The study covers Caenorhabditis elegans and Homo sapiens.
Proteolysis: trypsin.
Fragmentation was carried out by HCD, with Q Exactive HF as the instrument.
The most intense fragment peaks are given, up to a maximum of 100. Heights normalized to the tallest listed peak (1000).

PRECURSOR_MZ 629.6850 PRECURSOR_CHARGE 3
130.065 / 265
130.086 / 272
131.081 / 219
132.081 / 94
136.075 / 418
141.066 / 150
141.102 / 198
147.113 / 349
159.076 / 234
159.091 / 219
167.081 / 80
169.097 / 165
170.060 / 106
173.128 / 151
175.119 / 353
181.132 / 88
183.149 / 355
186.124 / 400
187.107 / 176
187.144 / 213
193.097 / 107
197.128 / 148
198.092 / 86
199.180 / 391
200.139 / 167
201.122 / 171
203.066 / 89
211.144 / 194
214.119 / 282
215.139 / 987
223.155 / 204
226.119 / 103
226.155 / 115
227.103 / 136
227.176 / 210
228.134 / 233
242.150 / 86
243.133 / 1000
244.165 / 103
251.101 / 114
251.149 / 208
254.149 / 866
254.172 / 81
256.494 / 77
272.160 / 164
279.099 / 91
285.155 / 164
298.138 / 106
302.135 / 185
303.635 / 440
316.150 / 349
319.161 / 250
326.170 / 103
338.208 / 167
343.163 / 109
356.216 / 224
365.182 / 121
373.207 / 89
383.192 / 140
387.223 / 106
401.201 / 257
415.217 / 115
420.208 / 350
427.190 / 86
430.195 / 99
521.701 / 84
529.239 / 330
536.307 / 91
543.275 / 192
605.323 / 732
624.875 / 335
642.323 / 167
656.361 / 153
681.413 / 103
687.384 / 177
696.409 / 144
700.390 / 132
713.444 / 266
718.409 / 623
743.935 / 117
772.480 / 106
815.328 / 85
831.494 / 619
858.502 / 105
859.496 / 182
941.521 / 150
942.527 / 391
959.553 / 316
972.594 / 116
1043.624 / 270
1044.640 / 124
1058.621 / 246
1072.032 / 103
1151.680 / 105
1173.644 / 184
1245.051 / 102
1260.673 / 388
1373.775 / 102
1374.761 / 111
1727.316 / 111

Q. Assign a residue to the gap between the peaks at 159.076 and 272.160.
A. The spacing of 113.084 matches leucine or isoleucine (L/I), whose residue mass is 113.084.

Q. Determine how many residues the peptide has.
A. Residues: 17.

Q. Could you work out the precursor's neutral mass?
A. The calculation (m/z − 1.00728) × 3 returns 1886.033 Da.

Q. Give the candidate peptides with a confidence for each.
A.
1. GTIEILSDVQLIK[Carbamidomethyl]TGDK: 0.90

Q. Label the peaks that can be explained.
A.
147.113	y1
319.161	y3
420.208	y4
605.323	y5
718.409	y6
831.494	y7
959.553	y8
1058.621	y9
1173.644	y10
1260.673	y11
1373.775	y12
687.384	y12^2+
743.935	y13^2+
159.076	b2
272.160	b3
401.201	b4
130.086	y1-NH3
302.135	y3-NH3
700.390	y6-H2O
942.527	y8-NH3
141.066	b2-H2O
254.149	b3-H2O
383.192	b4-H2O
131.081	a2
244.165	a3
373.207	a4
298.138	internal-LSD-H2O
316.150	internal-LSD
338.208	internal-IEI-H2O
343.163	internal-DVQ
356.216	internal-IEI
415.217	internal-LSDV
430.195	internal-SDVQ

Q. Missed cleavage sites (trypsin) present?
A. No missed sites.

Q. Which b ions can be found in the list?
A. b2, b3 and b4.

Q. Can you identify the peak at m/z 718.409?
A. The annotation at m/z 718.409 is y6, which stands for the last 6 residues (IKTGDK), charge 1+.

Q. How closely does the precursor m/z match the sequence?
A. The mass error is -1.5 ppm, as the calculated m/z is 629.6860.